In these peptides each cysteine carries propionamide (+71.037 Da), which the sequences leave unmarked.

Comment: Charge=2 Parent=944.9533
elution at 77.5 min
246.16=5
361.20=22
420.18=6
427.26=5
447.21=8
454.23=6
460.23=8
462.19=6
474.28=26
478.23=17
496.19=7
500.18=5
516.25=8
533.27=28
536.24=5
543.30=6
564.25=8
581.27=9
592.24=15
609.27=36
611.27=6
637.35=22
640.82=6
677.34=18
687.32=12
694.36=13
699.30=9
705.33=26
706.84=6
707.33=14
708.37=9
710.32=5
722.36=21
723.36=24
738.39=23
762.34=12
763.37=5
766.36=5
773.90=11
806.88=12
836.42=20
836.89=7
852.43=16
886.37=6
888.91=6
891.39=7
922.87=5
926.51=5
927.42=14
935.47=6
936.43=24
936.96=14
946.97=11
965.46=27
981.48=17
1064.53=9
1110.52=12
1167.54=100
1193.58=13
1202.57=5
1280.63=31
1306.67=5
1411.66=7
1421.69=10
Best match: LYSNMLGEENTYLWR
Reliability: 0.99
Lower-ranked matches: n/a
Mods: none
Molecular formula: C85H125N21O26S
Monoisotopic mass: 1887.8825 Da
Error: +5.0 ppm
Explained intensity: 56%
Bond coverage: 11 of 14
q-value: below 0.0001
Measured neutral mass: 1887.892 Da
Termini: one end was not made by the enzyme
Residues the ladder does not order: L1-Y2, S3-N4, W14-R15
Explained peaks:
246.16=5 (?)
361.20=22 (y2)
420.18=6 (?)
427.26=5 (?)
447.21=8 (?)
454.23=6 (?)
460.23=8 (b4-18)
462.19=6 (?)
474.28=26 (y3)
478.23=17 (b4)
496.19=7 (internal YSNM)
500.18=5 (?)
516.25=8 (?)
533.27=28 (?)
536.24=5 (?)
543.30=6 (?)
564.25=8 (?)
581.27=9 (a5)
592.24=15 (b5-17)
609.27=36 (b5)
611.27=6 (?)
637.35=22 (y4)
640.82=6 (y10^2)
677.34=18 (?)
687.32=12 (?)
694.36=13 (a6)
699.30=9 (?)
705.33=26 (b6-17)
706.84=6 (?)
707.33=14 (?)
708.37=9 (?)
710.32=5 (?)
722.36=21 (b6)
723.36=24 (?)
738.39=23 (y5)
762.34=12 (b7-17)
763.37=5 (?)
766.36=5 (?)
773.90=11 (?)
806.88=12 (y13^2)
836.42=20 (?)
836.89=7 (?)
852.43=16 (y6)
886.37=6 (?)
888.91=6 (?)
891.39=7 (b8-17)
922.87=5 (?)
926.51=5 (?)
927.42=14 (?)
935.47=6 (?)
936.43=24 (parent-17^2)
936.96=14 (?)
946.97=11 (?)
965.46=27 (?)
981.48=17 (y7)
1064.53=9 (?)
1110.52=12 (y8)
1167.54=100 (y9)
1193.58=13 (?)
1202.57=5 (?)
1280.63=31 (y10)
1306.67=5 (?)
1411.66=7 (y11)
1421.69=10 (?)

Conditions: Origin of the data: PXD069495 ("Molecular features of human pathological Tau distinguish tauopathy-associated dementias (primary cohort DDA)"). Sample species: Homo sapiens. Sample details: material: cerebral cortex; clinical group: chronic traumatic encephalopathy; extract: sarkosyl-insoluble fraction. Cleaved with trypsin. Mass spectrometer: timsTOF Pro.